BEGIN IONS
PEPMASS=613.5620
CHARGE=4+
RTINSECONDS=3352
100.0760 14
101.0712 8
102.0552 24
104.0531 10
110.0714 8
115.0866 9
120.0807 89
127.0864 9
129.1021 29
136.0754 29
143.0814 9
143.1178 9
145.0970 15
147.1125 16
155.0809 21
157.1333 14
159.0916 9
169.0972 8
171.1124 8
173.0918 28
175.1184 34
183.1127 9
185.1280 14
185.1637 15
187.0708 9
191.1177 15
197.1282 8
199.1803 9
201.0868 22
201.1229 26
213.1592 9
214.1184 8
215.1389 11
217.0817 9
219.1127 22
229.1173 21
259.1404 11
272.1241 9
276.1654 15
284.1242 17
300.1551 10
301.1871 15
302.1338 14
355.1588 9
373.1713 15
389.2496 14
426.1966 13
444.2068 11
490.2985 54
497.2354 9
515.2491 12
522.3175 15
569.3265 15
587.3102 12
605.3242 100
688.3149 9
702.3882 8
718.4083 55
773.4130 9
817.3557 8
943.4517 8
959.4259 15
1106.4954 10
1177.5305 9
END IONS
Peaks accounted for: -
Top candidate: not identified
Neutral mass: 2450.219 Da

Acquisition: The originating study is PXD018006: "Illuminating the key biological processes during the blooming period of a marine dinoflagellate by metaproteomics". Biological source: Prorocentrum donghaiense. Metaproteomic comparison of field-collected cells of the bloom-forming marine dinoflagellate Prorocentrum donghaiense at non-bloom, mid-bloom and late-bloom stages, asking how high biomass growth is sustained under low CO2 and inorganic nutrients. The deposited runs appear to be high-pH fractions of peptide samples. Protease: trypsin. The peptide ions were fragmented by HCD; the mass spectrometer was Q Exactive HF.